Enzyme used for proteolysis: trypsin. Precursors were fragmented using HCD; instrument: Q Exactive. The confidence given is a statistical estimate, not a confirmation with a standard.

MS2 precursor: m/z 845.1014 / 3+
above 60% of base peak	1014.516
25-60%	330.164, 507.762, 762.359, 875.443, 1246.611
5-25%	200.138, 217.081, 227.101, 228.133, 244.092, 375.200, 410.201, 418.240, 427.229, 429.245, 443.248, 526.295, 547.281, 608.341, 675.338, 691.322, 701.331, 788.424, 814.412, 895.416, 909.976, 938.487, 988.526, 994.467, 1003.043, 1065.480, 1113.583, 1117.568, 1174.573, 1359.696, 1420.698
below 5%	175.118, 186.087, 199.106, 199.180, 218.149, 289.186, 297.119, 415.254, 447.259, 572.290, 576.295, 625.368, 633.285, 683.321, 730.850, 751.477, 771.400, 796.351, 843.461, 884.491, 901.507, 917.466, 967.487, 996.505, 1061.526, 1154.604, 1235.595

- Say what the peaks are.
  y1 (175.118) | y4 (418.240) | y5 (547.281) | y6 (675.338) | y8 (917.466) | y9 (1014.516) | y9++ (507.762) | y10 (1113.583) | b2 (186.087) | b5 (427.229) | b6 (526.295) | b7 (625.368) | b8 (788.424) | b9 (901.507) | b13 (1420.698) | y9-H2O (996.505) | b4-NH3 (297.119) | b5-NH3 (410.201) | b7-NH3 (608.341) | b8-NH3 (771.400) | b9-NH3 (884.491)

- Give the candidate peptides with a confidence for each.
  ANAGLVVYLFENEVPEIQEGSVR
P(correct): 0.99
Runners-up: none close

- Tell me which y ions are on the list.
  y1, y4, y5, y6, y8, y9 and y10.

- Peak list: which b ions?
  b2, b5, b6, b7, b8, b9 and b13.